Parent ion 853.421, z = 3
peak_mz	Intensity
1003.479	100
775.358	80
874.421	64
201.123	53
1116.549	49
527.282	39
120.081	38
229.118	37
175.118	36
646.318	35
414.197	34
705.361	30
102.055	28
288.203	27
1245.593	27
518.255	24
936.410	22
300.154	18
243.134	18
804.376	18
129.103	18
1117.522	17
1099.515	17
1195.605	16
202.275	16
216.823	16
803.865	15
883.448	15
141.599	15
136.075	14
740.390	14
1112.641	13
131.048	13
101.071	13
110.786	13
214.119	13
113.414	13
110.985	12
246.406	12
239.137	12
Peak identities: y1 +R (175.118), y2 +L (288.203), y4 +DD (518.255), y5 +Q (646.318), y6 +E (775.358), y7 +V (874.421), y9 +IE (1116.549), y10 +E (1245.593), b2 +DL (229.118), b3 +A (300.154), b4 +N (414.197), b5 +I (527.282), b8 +LNE (883.448), b10 +TD (1099.515), a2 (201.123), internal-EI (243.134), immonium Q (101.071), immonium E (102.055)
Peptide call: DLANILNETDLTEIEVEQDDLR
Confidence in the match: near certain
Alternatives: n/a
Mods: none
Share of listed intensity explained: 58%
Bond coverage: 14 of 21
Measured neutral mass: 2557.241 Da
Stretches of unproven order: D1-L2, L6-E8, T9-D10, L11-T12, I14-E15

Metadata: Enzyme: trypsin. Fragmentation: HCD; instrument: Orbitrap Exploris 480.